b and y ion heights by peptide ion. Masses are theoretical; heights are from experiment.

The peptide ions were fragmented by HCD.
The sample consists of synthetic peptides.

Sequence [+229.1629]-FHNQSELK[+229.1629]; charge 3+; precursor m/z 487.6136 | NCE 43
[257.652:390] b2^2+;
[314.674:679] b3^2+;
[376.276:979] y1;
[377.239:999] b1;
[378.703:130] b4^2+;
[422.219:40] b5^2+;
[489.360:569] y2;
[514.298:719] b2;
[618.402:210] y3;
[628.340:190] b3;
[705.434:260] y4;
[756.399:10] b4;
[833.493:20] y5

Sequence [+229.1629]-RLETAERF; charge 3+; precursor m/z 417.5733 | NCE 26
[166.086:190] y1;
[193.639:150] b1^2+;
[314.703:440] b3^2+;
[322.187:290] y2;
[365.226:100] b4^2+;
[400.745:250] b5^2+;
[451.230:170] y3;
[465.266:999] b6^2+;
[522.267:679] y4;
[623.315:859] y5;
[752.357:120] y6;
[865.441:90] y7

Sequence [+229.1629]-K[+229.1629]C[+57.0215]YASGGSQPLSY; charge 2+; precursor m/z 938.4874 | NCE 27
[182.081:10] y1;
[269.113:100] y2;
[382.197:20] y3;
[479.250:529] y4;
[563.310:10] b6^2+;
[587.428:40] b1;
[591.821:30] b7^2+;
[607.309:20] y5;
[635.337:90] b8^2+;
[699.366:999] b9^2+;
[747.459:10] b2;
[747.892:100] b10^2+;
[804.434:490] b11^2+;
[847.950:290] b12^2+;
[910.522:20] b3;
[981.559:50] b4;
[1068.591:30] b5;
[1125.613:10] b6;
[1182.634:20] b7;
[1269.666:50] b8;
[1397.725:180] b9

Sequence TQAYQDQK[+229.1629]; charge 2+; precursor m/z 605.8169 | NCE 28
[230.114:889] b2;
[301.151:799] b3;
[374.214:110] y4^2+;
[376.276:290] y1;
[455.745:140] y5^2+;
[464.214:200] b4;
[491.264:190] y6^2+;
[504.334:320] y2;
[555.293:110] y7^2+;
[592.273:70] b5;
[619.361:719] y3;
[707.299:60] b6;
[747.420:799] y4;
[910.483:629] y5;
[981.520:999] y6

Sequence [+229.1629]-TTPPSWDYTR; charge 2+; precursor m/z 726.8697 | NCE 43
[175.119:779] y1;
[276.167:130] y2;
[331.218:589] b1;
[432.266:559] b2;
[439.230:999] y3;
[529.318:60] b3;
[554.257:100] y4;
[713.403:160] b5;
[740.336:50] y5;
[827.368:40] y6;
[924.421:200] y7;
[1014.509:140] b7;
[1021.474:360] y8;
[1122.521:80] y9

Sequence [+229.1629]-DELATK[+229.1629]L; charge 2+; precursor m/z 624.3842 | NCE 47
[132.102:50] y1;
[345.197:689] b1;
[474.240:999] b2;
[489.360:200] y2;
[558.837:70] b6^2+;
[587.324:569] b3;
[590.407:110] y3;
[658.361:390] b4;
[661.445:140] y4;
[759.409:60] b5;
[774.529:60] y5

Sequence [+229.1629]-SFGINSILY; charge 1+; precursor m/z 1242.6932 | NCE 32
[317.202:140] b1;
[464.271:160] b2;
[521.292:410] b3;
[634.376:400] b4;
[748.419:549] b5;
[835.451:999] b6;
[948.535:729] b7;
[1061.619:480] b8

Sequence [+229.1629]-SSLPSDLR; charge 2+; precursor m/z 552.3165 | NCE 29
[175.119:60] y1;
[288.203:999] y2;
[317.202:20] b1;
[404.234:20] b2;
[517.318:120] b3;
[587.315:20] y5;
[701.403:20] b5;
[787.431:10] y7;
[816.430:779] b6;
[929.514:30] b7

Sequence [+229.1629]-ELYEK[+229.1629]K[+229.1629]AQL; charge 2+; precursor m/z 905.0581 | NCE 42
[359.213:999] b1;
[472.297:639] b2;
[523.360:90] y5^2+;
[635.360:320] b3;
[688.456:400] y4;
[725.955:300] y8^2+;
[739.963:270] b6^2+;
[764.403:509] b4;
[775.482:180] b7^2+;
[839.511:210] b8^2+;
[1045.713:210] y5;
[1121.661:250] b5;
[1174.756:110] y6;
[1337.819:130] y7;
[1450.903:90] y8